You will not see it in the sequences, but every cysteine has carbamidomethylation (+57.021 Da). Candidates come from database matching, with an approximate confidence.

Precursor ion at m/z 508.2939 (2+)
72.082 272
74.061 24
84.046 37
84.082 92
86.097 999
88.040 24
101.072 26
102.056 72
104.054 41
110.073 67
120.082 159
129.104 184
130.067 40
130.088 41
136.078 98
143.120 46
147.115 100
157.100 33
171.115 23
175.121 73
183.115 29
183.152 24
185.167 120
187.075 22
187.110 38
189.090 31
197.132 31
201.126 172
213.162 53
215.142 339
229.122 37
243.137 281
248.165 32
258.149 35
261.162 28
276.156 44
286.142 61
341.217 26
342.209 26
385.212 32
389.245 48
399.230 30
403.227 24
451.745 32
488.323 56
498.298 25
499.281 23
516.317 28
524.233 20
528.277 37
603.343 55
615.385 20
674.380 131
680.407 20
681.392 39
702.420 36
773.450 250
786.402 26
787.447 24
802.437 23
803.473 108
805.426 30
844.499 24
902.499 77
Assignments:
mz,ion
86.097,Imm-L/I
215.142,a2
243.137,b2
72.082,Imm-V
773.450,y7
129.104,y1-18
201.126,internal EV-28
674.380,y6
185.167,internal VL-28
147.115,y1
84.082,Imm-K-17
902.499,y8
102.056,Imm-E
286.142,internal VAD
603.343,y5
213.162,internal VL
389.245,y3
143.120,internal VA-28
276.156,y2
130.088,y1-17
528.277,b5
84.046,Imm-E-18
229.122,internal EV
258.149,y2-18
385.212,internal VADV
399.230,internal ADVL
342.209,b3
88.040,Imm-D
171.115,internal VA
187.075,internal AD
Interpretation: LEVADVLEK
Confidence: 99%
PTMs: none
Elemental formula: C45H78N10O16
Calculated monoisotopic mass: 1014.5597 Da
Bonds covered: 8 of 8
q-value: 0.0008
Termini: one end was not made by the enzyme
Stretches of unproven order: none

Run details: The sample was obtained from Homo sapiens. Recorded for this sample: strain: HK-2; material: cells. Proteins were digested with trypsin. Note that the data were acquired on Q Exactive with HCD fragmentation.